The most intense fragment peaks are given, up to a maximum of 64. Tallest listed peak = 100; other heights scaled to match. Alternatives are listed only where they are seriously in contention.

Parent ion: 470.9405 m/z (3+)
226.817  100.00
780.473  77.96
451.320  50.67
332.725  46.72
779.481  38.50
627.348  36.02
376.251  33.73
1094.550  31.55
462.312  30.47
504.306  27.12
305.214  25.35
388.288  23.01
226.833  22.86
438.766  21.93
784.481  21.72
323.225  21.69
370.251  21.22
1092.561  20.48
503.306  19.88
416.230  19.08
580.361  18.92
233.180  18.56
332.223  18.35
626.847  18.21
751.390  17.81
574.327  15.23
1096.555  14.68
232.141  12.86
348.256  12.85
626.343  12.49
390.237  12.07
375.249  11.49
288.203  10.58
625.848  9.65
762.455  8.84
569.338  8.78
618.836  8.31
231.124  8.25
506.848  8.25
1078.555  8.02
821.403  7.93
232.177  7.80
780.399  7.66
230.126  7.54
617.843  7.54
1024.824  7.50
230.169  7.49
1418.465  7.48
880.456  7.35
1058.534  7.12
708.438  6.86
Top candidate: [TMTpro]-AQPETEK[TMTpro]
ID confidence: 0.90
Other candidates: none
Molecular formula: C49[13C]14H105N11[15N]4O20; Mass error: -1.0 ppm; Matched intensity: 16%; Protein's organism: Bdellovibrio bacteriovorus; Neutral mass: 1409.800 Da; Stretches of unproven order: P3-T5
Peak annotations: 451.320: y1+, 580.361: y2+, 376.251: b1+, 504.306: b2+, 348.256: a1+, 305.214: whole tag

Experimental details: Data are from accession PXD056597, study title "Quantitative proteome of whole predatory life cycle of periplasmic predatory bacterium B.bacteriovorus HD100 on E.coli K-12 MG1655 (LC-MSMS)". Sample species: Bdellovibrio bacteriovorus HD100. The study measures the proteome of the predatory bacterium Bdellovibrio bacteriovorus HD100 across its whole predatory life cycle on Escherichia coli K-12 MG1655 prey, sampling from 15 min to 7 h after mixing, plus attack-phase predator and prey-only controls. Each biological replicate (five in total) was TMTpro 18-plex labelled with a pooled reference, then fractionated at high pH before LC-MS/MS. The sample: strain: HD100 and K-12 MG1655; material: cell pellet; genotype: wild type; medium: Ca/HEPES buffer. Protease used: trypsin. MS instrument: Orbitrap Fusion Lumos.